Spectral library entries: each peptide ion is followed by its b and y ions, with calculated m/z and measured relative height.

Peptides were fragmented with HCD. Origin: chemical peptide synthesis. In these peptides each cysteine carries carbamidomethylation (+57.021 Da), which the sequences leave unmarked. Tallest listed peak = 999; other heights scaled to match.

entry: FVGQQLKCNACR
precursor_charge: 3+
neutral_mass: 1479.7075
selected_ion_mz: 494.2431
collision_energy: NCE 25
moz: [247.144,404.681,461.223,525.253,589.282,617.793,667.327,680.260,808.355]
ab: [90,10,10,30,20,999,140,30,20]
ann: ["b2","y6²⁺","y7²⁺","y8²⁺","y9²⁺","y10²⁺","y11²⁺","y5","y6"]

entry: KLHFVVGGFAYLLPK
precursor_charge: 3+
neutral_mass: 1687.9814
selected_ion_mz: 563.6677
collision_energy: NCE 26
moz: [147.113,242.186,244.166,263.660,313.195,317.202,352.721,357.250,362.729,379.245,391.240,419.750,426.255,454.766,470.334,483.276,493.285,526.314,528.803,532.811,610.335,625.382,633.397,655.879,666.877,704.434,723.419,724.450,781.472,838.493,851.503,908.524,965.545,985.562,1056.599,1064.614,1163.682,1219.662,1332.746]
ab: [90,10,919,50,509,60,60,300,769,140,210,220,210,30,340,60,460,200,400,130,240,659,809,10,260,999,210,350,150,340,200,250,959,160,120,230,10,60,20]
ann: ["y1","b2","y2","b4²⁺","b5²⁺","y5²⁺","y6²⁺","y3","b6²⁺","b3","b7²⁺","b8²⁺","y7²⁺","y8²⁺","y4","y9²⁺","b9²⁺","b4","b10²⁺","y10²⁺","b11²⁺","b5","y5","y12²⁺","b12²⁺","y6","b13²⁺","b6","b7","b8","y7","y8","y9","b9","b10","y10","y11","b11","b12"]

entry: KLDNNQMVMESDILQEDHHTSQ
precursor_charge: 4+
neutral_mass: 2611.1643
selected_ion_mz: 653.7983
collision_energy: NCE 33
moz: [147.076,234.108,242.186,293.153,335.156,357.182,422.703,427.175,471.256,472.215,491.205,547.747,585.299,604.289,609.274,661.802,705.318,713.358,724.301,769.840,816.392,835.360,844.398,853.344,884.894,943.467,981.402,1074.507,1094.486,1207.570]
ab: [717,239,119,391,54,337,98,98,174,206,87,152,196,76,261,98,413,999,174,304,43,543,521,206,206,174,196,22,326,43]
ann: ["y1","y2","b2","b5²⁺","y3","b6²⁺","b7²⁺","y7²⁺","b4","y4","y8²⁺","y9²⁺","b5","y10²⁺","y5","y11²⁺","y12²⁺","b6","y6","y13²⁺","b14²⁺","y14²⁺","b7","y7","y15²⁺","b8","y8","b9","y9","y10"]

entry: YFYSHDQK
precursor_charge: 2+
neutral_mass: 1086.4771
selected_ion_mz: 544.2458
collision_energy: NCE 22
moz: [147.113,275.171,311.139,389.180,390.198,462.714,474.202,527.257,561.234,614.289,698.293,777.353,813.320,924.421,941.379]
ab: [130,450,500,150,70,250,70,130,20,280,20,999,609,120,60]
ann: ["y1","y2","b2","y6²⁺","y3","y7²⁺","b3","y4","b4","y5","b5","y6","b6","y7","b7"]

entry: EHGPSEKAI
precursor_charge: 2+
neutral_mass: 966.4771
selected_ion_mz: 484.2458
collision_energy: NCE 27
moz: [132.102,203.139,267.109,324.130,331.234,383.180,418.698,419.725,460.277,508.215,547.309,637.258,644.361,701.383,765.353,836.390]
ab: [170,400,959,210,140,100,549,370,40,50,30,310,260,999,180,90]
ann: ["y1","y2","b2","b3","y3","b7²⁺","b8²⁺","y8²⁺","y4","b5","y5","b6","y6","y7","b7","b8"]

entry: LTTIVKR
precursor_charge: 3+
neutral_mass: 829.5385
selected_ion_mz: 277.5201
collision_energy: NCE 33
moz: [175.119,215.139,303.214,359.235,402.282,515.366,616.414]
ab: [999,140,250,60,879,330,240]
ann: ["y1","b2","y2","y6²⁺","y3","y4","y5"]

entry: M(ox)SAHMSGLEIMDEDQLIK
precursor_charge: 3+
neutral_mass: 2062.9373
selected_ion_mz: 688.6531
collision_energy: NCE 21
moz: [147.113,260.197,359.636,373.281,416.178,480.699,496.242,501.340,537.241,552.784,602.762,616.366,660.275,718.265,724.796,745.409,831.349,846.339,860.436,902.881,959.423,960.391,991.477,1073.475,1104.561]
ab: [341,97,49,49,97,609,292,49,512,195,73,97,195,49,49,219,219,97,999,292,219,950,779,414,171]
ann: ["y1","y2","b7²⁺","y3","b8²⁺","b9²⁺","y8²⁺","y4","b10²⁺","y9²⁺","b11²⁺","y5","b12²⁺","b7","b13²⁺","y6","b8","b15²⁺","y7","b16²⁺","b17²⁺","b9","y8","b10","y9"]

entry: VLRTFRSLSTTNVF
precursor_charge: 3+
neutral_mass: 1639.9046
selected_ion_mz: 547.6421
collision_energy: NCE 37
moz: [166.086,213.160,265.155,369.261,387.243,430.759,487.301,530.817,581.341,631.864,688.886,738.420]
ab: [340,30,30,30,20,10,30,60,70,140,999,30]
ann: ["y1","b2","y2","b3","b6²⁺","b7²⁺","b8²⁺","b9²⁺","b10²⁺","b11²⁺","b12²⁺","b13²⁺"]

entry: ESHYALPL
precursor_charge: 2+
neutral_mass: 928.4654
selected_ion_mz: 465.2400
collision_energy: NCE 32
moz: [132.102,229.155,354.141,517.204,588.241,701.325]
ab: [110,999,200,200,470,280]
ann: ["y1","y2","b3","b4","b5","b6"]

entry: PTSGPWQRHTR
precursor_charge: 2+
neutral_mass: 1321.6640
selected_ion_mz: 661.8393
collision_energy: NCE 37
moz: [175.119,199.108,276.167,413.226,490.762,562.789,613.313,1047.512,1124.571]
ab: [999,423,384,461,154,269,230,154,115]
ann: ["y1","b2","y2","y3","y7²⁺","y9²⁺","y10²⁺","b9","y9"]